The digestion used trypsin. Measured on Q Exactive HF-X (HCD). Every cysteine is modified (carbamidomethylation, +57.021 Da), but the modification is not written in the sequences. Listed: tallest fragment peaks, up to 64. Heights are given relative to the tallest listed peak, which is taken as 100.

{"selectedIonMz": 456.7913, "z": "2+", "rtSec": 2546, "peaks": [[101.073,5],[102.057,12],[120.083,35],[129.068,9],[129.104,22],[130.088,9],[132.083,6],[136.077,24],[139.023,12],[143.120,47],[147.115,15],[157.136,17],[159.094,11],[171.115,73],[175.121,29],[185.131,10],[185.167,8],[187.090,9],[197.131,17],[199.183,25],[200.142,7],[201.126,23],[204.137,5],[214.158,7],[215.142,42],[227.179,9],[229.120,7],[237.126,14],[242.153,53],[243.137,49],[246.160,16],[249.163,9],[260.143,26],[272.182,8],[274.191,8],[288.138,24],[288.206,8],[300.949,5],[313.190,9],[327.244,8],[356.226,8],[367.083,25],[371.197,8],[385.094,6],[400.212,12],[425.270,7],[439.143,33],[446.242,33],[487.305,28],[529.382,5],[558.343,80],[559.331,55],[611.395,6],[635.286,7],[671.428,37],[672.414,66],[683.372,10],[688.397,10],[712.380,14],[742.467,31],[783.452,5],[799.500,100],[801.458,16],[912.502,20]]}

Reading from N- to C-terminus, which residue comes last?
Residue: arginine (R).

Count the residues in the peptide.
Residue count: 9.

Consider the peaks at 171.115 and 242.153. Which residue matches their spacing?
Gap: 71.038 | Match: alanine (A) | Residue mass: 71.037

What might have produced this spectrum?
IGALANVVR 0.99

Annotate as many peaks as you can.
143.120: a(2); 171.115: b(2); 175.121: y(1); 214.158: a(3); 242.153: b(3); 274.191: y(2); 313.190: internal NVV; 487.305: y(4); 558.343: y(5); 671.428: y(6); 742.467: y(7)
Further peaks fit a co-eluting peptide: LEIIAEAR (2+), giving 243.137: b(2); 246.160: y(2); 446.242: y(4); 559.331: y(5); 672.414: y(6); 801.458: y(7)